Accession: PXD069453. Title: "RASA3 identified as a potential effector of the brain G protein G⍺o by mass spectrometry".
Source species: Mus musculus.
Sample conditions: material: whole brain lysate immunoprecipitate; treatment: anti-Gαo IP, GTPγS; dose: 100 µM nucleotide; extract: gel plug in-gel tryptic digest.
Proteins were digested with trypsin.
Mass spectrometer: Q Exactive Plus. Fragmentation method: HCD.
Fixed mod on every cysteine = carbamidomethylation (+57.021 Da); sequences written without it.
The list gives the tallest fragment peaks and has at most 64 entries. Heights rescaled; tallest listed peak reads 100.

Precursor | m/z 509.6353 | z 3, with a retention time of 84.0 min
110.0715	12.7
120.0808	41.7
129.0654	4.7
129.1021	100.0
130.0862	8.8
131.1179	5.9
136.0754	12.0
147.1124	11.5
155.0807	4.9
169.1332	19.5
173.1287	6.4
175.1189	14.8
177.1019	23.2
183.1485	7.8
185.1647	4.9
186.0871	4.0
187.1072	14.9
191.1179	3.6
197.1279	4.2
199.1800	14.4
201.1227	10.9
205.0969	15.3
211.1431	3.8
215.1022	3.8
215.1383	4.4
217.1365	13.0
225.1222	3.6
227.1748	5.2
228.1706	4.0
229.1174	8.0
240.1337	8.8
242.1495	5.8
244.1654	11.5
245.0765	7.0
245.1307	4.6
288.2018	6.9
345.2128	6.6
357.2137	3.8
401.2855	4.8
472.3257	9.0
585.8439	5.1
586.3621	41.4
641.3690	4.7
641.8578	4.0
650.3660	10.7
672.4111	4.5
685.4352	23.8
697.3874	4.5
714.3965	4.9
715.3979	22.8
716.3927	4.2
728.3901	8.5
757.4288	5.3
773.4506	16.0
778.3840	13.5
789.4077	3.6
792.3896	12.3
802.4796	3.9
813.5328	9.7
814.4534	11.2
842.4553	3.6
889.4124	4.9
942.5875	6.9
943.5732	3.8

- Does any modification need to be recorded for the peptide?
  None.

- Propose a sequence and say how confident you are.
  VKEDLEKVNAILR (prob. 0.99)

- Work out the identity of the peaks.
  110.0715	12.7 none
120.0808	41.7 none
129.0654	4.7 none
129.1021	100.0 none
130.0862	8.8 none
131.1179	5.9 none
136.0754	12.0 none
147.1124	11.5 none
155.0807	4.9 none
169.1332	19.5 none
173.1287	6.4 none
175.1189	14.8 y1
177.1019	23.2 none
183.1485	7.8 none
185.1647	4.9 none
186.0871	4.0 none
187.1072	14.9 none
191.1179	3.6 none
197.1279	4.2 none
199.1800	14.4 none
201.1227	10.9 none
205.0969	15.3 none
211.1431	3.8 b2-NH3
215.1022	3.8 none
215.1383	4.4 none
217.1365	13.0 none
225.1222	3.6 none
227.1748	5.2 none
228.1706	4.0 b2
229.1174	8.0 none
240.1337	8.8 none
242.1495	5.8 none
244.1654	11.5 none
245.0765	7.0 none
245.1307	4.6 none
288.2018	6.9 y2
345.2128	6.6 none
357.2137	3.8 b3
401.2855	4.8 y3
472.3257	9.0 y4
585.8439	5.1 y10(2+)
586.3621	41.4 y5
641.3690	4.7 y11-H2O(2+)
641.8578	4.0 y11-NH3(2+)
650.3660	10.7 y11(2+)
672.4111	4.5 none
685.4352	23.8 y6
697.3874	4.5 none
714.3965	4.9 none
715.3979	22.8 none
716.3927	4.2 none
728.3901	8.5 none
757.4288	5.3 none
773.4506	16.0 none
778.3840	13.5 none
789.4077	3.6 none
792.3896	12.3 none
802.4796	3.9 none
813.5328	9.7 y7
814.4534	11.2 none
842.4553	3.6 b7
889.4124	4.9 none
942.5875	6.9 y8
943.5732	3.8 none

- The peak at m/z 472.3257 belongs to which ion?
  The signal at m/z 472.3257 corresponds to y4, namely the last 4 residues (AILR), charge 1+.

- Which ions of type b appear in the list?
  b2, b3 and b7.